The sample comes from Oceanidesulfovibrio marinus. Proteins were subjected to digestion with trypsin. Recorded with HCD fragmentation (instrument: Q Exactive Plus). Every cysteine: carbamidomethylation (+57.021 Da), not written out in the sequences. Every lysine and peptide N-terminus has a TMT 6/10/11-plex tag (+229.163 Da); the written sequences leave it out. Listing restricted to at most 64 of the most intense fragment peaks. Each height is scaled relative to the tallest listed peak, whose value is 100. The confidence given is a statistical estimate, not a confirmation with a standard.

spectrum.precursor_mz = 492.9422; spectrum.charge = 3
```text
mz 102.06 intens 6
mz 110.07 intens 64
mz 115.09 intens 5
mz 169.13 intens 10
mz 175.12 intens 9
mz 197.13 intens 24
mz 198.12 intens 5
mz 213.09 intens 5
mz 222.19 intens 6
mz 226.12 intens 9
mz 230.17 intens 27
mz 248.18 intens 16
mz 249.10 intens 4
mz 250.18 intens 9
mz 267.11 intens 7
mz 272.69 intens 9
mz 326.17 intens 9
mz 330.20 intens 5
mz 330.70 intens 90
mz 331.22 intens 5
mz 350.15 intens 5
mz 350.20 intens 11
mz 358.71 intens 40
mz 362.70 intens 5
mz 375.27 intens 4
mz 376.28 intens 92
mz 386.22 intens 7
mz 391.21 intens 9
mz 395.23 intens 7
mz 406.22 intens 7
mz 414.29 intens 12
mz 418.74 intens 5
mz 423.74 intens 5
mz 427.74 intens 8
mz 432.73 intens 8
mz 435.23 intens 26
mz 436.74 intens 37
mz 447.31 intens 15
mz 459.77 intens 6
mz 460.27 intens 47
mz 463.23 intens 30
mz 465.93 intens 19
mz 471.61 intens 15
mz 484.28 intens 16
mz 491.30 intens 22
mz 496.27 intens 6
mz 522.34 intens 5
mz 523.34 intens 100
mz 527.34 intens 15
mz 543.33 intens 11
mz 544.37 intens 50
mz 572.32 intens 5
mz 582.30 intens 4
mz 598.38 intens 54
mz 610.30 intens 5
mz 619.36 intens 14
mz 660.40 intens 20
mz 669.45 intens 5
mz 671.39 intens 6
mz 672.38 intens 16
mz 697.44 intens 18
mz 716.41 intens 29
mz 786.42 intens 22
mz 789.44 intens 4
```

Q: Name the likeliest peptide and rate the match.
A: ALEENM[+15.9949]PAK
ID confidence: confident
Other candidates: nothing close

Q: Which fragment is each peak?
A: 376.28 y1, 447.31 y2, 544.37 y3, 272.69 y3++, 414.29 b2, 543.33 b3, 672.38 b4, 786.42 b5, 527.34 y3-NH3, 471.61 prec-CH4SO+++, 102.06 imm(E), 230.17 intact tag

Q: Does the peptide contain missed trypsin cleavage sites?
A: There are none.

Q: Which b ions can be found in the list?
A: b2, b3, b4 and b5.

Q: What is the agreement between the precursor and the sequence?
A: Error -0.8 ppm vs. calculated m/z 492.9426.

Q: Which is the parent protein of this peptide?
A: Pyruvate ferredoxin oxidoreductase (E8L03_02030, A0ABX6NDV6), residues 159 to 167; it is shared, with other genes numbering 1.